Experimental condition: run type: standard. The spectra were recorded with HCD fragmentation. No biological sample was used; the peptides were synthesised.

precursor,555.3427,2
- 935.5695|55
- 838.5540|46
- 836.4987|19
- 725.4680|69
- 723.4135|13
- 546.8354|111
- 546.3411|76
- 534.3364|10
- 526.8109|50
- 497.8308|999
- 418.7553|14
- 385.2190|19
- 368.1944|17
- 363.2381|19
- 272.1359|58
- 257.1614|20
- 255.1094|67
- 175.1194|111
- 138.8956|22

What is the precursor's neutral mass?
1108.671 Da, obtained as 2 × (m/z − 1.00728).

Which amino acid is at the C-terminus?
Arginine [R].

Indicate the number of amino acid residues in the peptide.
It has 9 residues.

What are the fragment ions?
y1 at 175.1194, y6 at 725.4680, y6^2 at 363.2381, y7 at 838.5540, y8^2 at 497.8308, b2 at 272.1359, b3 at 385.2190, b6 at 723.4135, b7 at 836.4987, b7^2 at 418.7553, b8 at 935.5695, y2-NH3 at 257.1614, b2-NH3 at 255.1094, b3-NH3 at 368.1944, parent-H2O^2 at 546.3411, parent-NH3^2 at 546.8354

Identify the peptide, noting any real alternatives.
DRIPLQIVR 99%